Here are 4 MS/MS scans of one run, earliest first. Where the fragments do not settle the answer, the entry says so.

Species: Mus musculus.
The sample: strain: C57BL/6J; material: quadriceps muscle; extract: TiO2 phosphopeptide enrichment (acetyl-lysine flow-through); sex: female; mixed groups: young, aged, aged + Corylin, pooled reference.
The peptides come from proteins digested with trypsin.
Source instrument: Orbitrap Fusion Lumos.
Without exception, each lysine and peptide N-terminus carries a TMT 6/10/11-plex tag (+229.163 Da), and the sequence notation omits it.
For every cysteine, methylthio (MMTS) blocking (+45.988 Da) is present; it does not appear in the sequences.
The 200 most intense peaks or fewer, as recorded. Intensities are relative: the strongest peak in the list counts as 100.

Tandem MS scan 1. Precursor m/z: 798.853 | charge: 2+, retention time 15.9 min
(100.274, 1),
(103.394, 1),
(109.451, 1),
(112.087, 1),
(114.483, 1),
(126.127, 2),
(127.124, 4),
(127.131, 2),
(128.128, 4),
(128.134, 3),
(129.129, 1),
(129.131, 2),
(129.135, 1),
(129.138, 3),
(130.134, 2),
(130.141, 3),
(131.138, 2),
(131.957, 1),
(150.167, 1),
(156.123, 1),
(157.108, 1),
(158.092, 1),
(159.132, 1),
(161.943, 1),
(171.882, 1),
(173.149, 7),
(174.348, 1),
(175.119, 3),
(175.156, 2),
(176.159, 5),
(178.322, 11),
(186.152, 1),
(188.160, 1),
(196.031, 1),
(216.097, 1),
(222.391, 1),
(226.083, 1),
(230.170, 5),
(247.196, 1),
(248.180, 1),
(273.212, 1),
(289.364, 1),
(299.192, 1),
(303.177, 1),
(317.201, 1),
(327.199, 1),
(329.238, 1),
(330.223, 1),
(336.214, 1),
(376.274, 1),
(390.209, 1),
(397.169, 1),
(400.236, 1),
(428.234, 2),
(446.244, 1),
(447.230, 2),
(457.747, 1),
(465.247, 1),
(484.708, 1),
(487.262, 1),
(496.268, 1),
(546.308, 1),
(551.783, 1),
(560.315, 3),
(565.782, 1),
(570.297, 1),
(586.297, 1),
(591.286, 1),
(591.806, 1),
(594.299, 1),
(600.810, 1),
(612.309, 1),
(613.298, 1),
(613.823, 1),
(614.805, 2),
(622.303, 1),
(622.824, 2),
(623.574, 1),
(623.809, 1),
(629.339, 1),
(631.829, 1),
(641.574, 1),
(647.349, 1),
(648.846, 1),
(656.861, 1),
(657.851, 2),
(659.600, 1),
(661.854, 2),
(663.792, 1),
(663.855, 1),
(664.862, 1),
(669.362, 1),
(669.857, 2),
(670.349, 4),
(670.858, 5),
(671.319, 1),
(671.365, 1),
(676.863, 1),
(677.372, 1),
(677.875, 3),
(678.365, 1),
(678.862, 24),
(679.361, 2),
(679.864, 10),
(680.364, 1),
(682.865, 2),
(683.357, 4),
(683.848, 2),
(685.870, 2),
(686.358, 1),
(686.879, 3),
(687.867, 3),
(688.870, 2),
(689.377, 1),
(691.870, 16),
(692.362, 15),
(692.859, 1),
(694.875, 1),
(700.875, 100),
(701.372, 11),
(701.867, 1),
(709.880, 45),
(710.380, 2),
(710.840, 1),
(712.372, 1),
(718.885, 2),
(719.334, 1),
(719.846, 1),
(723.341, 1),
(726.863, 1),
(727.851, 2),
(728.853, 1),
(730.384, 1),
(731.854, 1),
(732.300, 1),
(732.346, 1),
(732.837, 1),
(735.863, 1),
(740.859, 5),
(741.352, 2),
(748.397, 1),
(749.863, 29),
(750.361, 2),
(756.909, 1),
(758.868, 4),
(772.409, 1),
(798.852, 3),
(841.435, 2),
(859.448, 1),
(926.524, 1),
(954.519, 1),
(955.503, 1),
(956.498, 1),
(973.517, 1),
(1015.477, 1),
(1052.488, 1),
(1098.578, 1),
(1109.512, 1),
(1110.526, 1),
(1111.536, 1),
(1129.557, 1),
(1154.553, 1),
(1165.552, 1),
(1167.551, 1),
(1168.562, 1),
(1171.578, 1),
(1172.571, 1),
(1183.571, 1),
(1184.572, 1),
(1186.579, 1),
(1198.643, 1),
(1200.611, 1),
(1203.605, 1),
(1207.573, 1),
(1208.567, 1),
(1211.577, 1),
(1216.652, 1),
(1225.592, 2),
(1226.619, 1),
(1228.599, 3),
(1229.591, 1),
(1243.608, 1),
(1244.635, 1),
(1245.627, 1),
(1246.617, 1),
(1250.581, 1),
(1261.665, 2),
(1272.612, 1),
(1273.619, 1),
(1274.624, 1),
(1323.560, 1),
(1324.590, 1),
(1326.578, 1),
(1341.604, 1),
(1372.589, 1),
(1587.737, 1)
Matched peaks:
- y1, 175.12
- y2, 303.18
- y3, 390.21
- y4, 447.23
- y5, 560.32
- b1, 397.17
- y1-H2O, 157.11
- y1-NH3, 158.09
- y6-H3PO4, 629.34
- y7-H3PO4, 730.38
- y9-H3PO4, 973.52
- y9-H3PO4++, 487.26
- y10-H3PO4++, 551.78
- b2-H3PO4, 428.23
- b5-H3PO4, 772.41
- b7-H3PO4, 1052.49
- b8-H3PO4, 1109.51
- b10-H3PO4, 1324.59
- prec-H3PO4++, 749.86
- prec++, 798.85
- imm R-NH3, 112.09
- intact tag, 230.17
- reporter ion, 126.13
- reporter ion, 127.12
- reporter ion, 127.13
- reporter ion, 128.13
- reporter ion, 128.13
- reporter ion, 129.13
- reporter ion, 129.13
- reporter ion, 129.14
- reporter ion, 129.14
- reporter ion, 130.13
- reporter ion, 130.14
- reporter ion, 131.14
- prec-H3PO4++ 13C, 750.36
Likeliest peptide: S(ph)ESRTS(ph)LGSQR
Confidence in the match: moderate, 80%
Close rivals: S(ph)ESRT(ph)SLGSQR [very weak, 10%]

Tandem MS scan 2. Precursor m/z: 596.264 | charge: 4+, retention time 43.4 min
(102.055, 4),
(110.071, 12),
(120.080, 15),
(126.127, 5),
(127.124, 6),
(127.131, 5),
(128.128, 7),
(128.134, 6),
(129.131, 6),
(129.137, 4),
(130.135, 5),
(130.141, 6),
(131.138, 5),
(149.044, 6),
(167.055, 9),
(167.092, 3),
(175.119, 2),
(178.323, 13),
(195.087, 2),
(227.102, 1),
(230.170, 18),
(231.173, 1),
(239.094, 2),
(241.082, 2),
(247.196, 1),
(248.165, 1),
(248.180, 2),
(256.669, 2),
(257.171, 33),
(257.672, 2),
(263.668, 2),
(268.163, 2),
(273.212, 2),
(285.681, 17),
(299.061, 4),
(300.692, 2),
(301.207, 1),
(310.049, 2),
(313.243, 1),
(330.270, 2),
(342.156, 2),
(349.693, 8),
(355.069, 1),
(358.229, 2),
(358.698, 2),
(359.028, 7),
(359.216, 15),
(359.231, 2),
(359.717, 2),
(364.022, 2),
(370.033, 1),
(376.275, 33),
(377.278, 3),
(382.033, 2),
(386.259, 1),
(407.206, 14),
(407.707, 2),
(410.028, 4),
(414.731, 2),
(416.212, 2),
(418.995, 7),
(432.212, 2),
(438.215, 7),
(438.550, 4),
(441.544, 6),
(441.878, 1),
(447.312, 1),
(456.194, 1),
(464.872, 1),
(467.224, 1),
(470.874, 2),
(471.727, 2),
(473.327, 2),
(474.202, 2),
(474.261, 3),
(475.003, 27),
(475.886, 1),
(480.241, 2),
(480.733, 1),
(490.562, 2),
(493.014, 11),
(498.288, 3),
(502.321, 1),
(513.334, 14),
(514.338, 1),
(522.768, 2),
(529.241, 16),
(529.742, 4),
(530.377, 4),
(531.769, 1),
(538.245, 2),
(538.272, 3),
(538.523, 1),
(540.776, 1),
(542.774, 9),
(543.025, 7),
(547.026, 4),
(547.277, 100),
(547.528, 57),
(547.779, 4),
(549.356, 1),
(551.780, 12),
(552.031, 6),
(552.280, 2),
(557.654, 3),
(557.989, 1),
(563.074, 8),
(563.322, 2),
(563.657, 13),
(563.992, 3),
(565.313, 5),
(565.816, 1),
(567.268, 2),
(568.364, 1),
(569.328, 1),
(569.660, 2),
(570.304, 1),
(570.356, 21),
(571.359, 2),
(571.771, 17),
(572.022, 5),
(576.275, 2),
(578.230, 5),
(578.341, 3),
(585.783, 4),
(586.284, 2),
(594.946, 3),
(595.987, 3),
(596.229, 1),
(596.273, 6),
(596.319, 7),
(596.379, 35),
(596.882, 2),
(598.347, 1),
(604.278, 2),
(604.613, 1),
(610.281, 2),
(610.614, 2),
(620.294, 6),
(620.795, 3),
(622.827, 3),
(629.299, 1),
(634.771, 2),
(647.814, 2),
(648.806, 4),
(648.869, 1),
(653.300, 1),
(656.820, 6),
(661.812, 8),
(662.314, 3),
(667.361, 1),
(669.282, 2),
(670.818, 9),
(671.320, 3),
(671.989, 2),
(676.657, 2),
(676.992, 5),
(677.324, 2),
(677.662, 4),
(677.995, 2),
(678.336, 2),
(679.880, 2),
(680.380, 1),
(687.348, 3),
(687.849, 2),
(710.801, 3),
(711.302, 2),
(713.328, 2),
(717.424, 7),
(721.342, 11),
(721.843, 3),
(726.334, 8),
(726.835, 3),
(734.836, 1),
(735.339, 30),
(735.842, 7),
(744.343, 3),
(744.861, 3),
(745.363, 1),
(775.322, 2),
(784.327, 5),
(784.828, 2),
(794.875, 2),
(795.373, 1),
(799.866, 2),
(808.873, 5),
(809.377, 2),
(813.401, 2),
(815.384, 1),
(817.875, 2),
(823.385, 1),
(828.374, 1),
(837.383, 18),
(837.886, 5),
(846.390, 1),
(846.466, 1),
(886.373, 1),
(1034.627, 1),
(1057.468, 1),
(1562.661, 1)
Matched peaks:
- y1, 376.28
- y2, 513.33
- y2++, 257.17
- y3, 570.36
- y3++, 285.68
- y4, 717.42
- y4++, 359.22
- y5, 846.47
- y6++, 474.26
- b1, 301.21
- b6++, 456.19
- b8++, 578.23
- b9++, 634.77
- y5-H2O++, 414.73
- y8-H3PO4++, 565.31
- y9-H3PO4++, 622.83
- y10-H3PO4++, 687.35
- y11-H3PO4++, 744.86
- b3-H3PO4++, 263.67
- b5-H3PO4++, 349.69
- b6-H3PO4, 813.40
- b6-H3PO4++, 407.21
- b7-H3PO4++, 471.73
- b8-H3PO4, 1057.47
- b8-H3PO4++, 529.24
- b9-H3PO4++, 585.78
- b10-H3PO4++, 669.28
- b12-H3PO4++, 784.33
- b14-H3PO4++, 886.37
- a1, 273.21
- prec-H3PO4++++, 571.77
- FGH internal, 342.16
- imm E, 102.06
- imm H, 110.07
- imm F, 120.08
- intact tag, 230.17
- reporter ion, 126.13
- reporter ion, 127.12
- reporter ion, 127.13
- reporter ion, 128.13
- reporter ion, 128.13
- reporter ion, 129.13
- reporter ion, 129.14
- reporter ion, 130.14
- reporter ion, 130.14
- reporter ion, 131.14
- intact tag 13C, 231.17
- y2++ 13C, 257.67
- y4++ 13C, 359.72
- y1 13C, 377.28
- b6-H3PO4++ 13C, 407.71
- y2 13C, 514.34
- b8-H3PO4++ 13C, 529.74
- y8-H3PO4++ 13C, 565.82
- y3 13C, 571.36
- prec-H3PO4++++ 13C, 572.02
- b9-H3PO4++ 13C, 586.28
- y10-H3PO4++ 13C, 687.85
- y11-H3PO4++ 13C, 745.36
- b12-H3PO4++ 13C, 784.83
Likeliest peptide: AS(ph)RGDDEDIS(ph)TEFGHK
Confidence in the match: strong, 95%
Close rivals: none found
Bond coverage: 10 of 15; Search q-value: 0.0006

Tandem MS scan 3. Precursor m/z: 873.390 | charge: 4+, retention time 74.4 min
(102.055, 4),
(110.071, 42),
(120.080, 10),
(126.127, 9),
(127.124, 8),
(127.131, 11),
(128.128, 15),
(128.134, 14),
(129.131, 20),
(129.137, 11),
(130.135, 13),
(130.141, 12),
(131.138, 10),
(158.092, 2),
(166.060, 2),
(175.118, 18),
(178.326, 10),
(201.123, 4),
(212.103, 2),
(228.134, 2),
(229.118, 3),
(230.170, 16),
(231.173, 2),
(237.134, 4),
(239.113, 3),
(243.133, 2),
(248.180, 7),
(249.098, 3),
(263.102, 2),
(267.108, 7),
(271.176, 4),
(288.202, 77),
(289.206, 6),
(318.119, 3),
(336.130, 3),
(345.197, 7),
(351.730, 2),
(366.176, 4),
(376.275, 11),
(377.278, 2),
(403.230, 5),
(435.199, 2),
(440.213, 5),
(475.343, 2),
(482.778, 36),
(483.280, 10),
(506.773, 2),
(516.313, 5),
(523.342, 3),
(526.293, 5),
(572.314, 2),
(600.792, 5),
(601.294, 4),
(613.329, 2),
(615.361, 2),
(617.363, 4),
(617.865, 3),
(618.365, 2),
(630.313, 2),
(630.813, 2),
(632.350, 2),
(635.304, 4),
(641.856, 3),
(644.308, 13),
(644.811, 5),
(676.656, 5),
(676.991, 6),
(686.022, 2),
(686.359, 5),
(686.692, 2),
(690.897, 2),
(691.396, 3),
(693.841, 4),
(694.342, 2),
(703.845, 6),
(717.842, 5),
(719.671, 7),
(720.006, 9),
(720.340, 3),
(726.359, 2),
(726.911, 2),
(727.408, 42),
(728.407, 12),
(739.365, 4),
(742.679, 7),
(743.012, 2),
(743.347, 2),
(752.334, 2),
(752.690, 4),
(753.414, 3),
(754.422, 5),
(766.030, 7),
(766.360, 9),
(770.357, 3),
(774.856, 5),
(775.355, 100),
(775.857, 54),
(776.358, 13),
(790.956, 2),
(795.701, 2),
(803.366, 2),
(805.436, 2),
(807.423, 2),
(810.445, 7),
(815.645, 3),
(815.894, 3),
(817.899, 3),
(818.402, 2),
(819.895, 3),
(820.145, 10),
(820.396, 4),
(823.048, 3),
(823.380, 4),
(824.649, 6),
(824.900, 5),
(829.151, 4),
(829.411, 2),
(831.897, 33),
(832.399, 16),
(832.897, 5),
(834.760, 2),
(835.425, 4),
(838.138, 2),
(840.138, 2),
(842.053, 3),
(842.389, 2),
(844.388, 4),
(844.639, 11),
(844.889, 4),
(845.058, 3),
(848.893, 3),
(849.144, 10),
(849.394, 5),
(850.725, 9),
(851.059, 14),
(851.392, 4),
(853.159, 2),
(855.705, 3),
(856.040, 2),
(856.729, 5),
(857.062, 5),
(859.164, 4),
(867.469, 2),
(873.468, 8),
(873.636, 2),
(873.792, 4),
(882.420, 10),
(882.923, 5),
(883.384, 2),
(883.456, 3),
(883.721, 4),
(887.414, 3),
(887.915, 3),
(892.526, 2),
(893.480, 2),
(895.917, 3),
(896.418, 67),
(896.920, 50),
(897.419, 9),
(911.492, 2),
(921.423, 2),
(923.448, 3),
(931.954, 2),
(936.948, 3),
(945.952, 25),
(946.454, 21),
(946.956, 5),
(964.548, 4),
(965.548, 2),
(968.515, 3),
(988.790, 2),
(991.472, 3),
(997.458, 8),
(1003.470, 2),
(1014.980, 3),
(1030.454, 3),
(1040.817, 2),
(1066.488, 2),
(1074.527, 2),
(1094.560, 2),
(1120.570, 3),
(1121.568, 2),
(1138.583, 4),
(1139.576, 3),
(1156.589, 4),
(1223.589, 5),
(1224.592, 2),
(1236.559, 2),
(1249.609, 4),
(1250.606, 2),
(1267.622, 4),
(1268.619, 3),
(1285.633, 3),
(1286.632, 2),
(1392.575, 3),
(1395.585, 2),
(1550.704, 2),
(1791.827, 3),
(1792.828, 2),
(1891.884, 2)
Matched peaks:
- y1, 175.12
- y2, 288.20
- y3, 403.23
- y4, 516.31
- y6, 727.41
- y9, 1066.49
- b1, 345.20
- b2++, 351.73
- b4, 964.55
- b4++, 482.78
- b5++, 526.29
- b6++, 600.79
- b7++, 644.31
- b8++, 717.84
- b9++, 775.36
- b10++, 831.90
- b11, 1791.83
- b11++, 896.42
- b12++, 945.95
- b13+++, 676.66
- b14+++, 719.67
- y1-NH3, 158.09
- y2-NH3, 271.18
- y5-NH3, 613.33
- y7-H3PO4, 810.45
- y8-H3PO4, 911.49
- y9-H3PO4, 968.52
- y11-H3PO4, 1236.56
- b7-H2O++, 635.30
- b11-H2O++, 887.41
- b12-H2O++, 936.95
- prec-H3PO4++++, 848.89
- DL-CO internal, 201.12
- PN internal, 212.10
- NI internal, 228.13
- DL internal, 229.12
- VH internal, 237.13
- HE-CO internal, 239.11
- LE internal, 243.13
- HE-H2O internal, 249.10
- FD internal, 263.10
- HE internal, 267.11
- EVH internal, 366.18
- PNID internal, 440.21
- imm E, 102.06
- imm H, 110.07
- imm F, 120.08
- intact tag, 230.17
- reporter ion, 126.13
- reporter ion, 127.12
- reporter ion, 127.13
- reporter ion, 128.13
- reporter ion, 128.13
- reporter ion, 129.13
- reporter ion, 129.14
- reporter ion, 130.14
- reporter ion, 130.14
- reporter ion, 131.14
- intact tag 13C, 231.17
- y2 13C, 289.21
- b4++ 13C, 483.28
- b6++ 13C, 601.29
- b7++ 13C, 644.81
- b13+++ 13C, 676.99
- b14+++ 13C, 720.01
- b14+++ 13C2, 720.34
- y6 13C, 728.41
- b9++ 13C, 775.86
- b9++ 13C2, 776.36
- b10++ 13C, 832.40
- b10++ 13C2, 832.90
- prec-H3PO4++++ 13C, 849.14
- prec-H3PO4++++ 13C2, 849.39
- b11-H2O++ 13C, 887.92
- b11++ 13C, 896.92
- b11++ 13C2, 897.42
- b12++ 13C, 946.45
- b12++ 13C2, 946.96
- b4 13C, 965.55
- b11 13C, 1792.83
Likeliest peptide: DKFDSCSFDLEVHES(ph)TGTT(ph)PNIDIR
Confidence in the match: weak, 60%
Close rivals: DKFDSCSFDLEVHEST(ph)GTT(ph)PNIDIR [very weak, 30%]; DKFDSCSFDLEVHESTGT(ph)T(ph)PNIDIR [very weak, 5%]

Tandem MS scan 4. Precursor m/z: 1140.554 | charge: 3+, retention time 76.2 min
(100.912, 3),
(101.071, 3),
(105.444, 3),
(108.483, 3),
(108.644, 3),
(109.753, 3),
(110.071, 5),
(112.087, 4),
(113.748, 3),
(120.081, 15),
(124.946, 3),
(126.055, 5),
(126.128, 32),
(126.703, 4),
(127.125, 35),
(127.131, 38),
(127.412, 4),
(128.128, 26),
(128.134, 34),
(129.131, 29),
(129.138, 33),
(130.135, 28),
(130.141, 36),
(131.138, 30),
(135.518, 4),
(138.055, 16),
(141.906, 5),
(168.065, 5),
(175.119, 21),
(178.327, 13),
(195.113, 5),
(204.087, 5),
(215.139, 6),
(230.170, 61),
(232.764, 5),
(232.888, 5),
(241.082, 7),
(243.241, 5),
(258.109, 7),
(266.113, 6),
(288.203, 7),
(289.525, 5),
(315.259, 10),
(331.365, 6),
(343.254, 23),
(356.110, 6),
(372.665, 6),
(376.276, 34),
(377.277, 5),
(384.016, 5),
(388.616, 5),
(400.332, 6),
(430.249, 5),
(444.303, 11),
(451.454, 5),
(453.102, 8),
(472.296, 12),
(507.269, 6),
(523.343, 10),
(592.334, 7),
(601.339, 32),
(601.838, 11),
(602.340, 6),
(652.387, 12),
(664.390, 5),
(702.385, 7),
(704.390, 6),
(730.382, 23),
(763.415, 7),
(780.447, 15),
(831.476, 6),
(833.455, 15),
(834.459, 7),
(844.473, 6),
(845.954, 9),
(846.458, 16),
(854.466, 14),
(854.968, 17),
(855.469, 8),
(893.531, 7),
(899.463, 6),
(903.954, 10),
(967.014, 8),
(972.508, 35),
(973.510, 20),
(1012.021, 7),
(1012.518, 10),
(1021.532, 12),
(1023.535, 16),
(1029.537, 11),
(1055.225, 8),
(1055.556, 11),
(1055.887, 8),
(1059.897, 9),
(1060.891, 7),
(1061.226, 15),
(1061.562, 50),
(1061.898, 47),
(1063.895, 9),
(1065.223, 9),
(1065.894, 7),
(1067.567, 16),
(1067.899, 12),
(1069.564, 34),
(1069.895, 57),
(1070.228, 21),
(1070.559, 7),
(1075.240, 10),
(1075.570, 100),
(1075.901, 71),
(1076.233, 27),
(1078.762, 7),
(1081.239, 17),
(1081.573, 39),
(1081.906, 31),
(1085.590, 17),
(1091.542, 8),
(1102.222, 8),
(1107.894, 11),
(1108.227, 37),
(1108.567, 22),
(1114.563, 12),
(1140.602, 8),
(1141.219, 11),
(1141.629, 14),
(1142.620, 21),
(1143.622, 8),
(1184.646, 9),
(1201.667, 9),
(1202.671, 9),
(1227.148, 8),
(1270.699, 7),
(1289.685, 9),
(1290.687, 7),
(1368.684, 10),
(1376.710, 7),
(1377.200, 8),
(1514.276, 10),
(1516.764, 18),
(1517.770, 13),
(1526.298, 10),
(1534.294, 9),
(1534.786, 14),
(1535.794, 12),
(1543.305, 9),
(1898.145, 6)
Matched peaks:
- y1, 175.12
- y2, 288.20
- y6, 704.39
- y10, 1201.67
- b1, 343.25
- b2, 472.30
- b3, 601.34
- b4, 730.38
- b6, 972.51
- b7, 1085.59
- b8, 1142.62
- b9, 1289.69
- b10, 1376.71
- y7-H2O, 833.46
- y10-NH3, 1184.65
- y10-H2O++, 592.33
- y11-H3PO4, 1270.70
- y15-H3PO4++, 854.47
- b12-H3PO4, 1516.76
- a1, 315.26
- a2, 444.30
- a4, 702.39
- prec-H3PO4+++, 1107.89
- imm R-NH3, 112.09
- imm F, 120.08
- intact tag, 230.17
- reporter ion, 126.13
- reporter ion, 127.13
- reporter ion, 127.13
- reporter ion, 128.13
- reporter ion, 128.13
- reporter ion, 129.13
- reporter ion, 129.14
- reporter ion, 130.14
- reporter ion, 130.14
- reporter ion, 131.14
- b3 13C, 602.34
- y7-H2O 13C, 834.46
- y15-H3PO4++ 13C, 854.97
- y15-H3PO4++ 13C2, 855.47
- b6 13C, 973.51
- prec-H3PO4+++ 13C, 1108.23
- prec-H3PO4+++ 13C2, 1108.57
- b8 13C, 1143.62
- y10 13C, 1202.67
- b9 13C, 1290.69
- b12-H3PO4 13C, 1517.77
Likeliest peptide: LEEELELGFSAS(ph)PPSRS(ph)PPRFELSSLR
Confidence in the match: strong, 85%
Close rivals: none found
Bond coverage: 13 of 26; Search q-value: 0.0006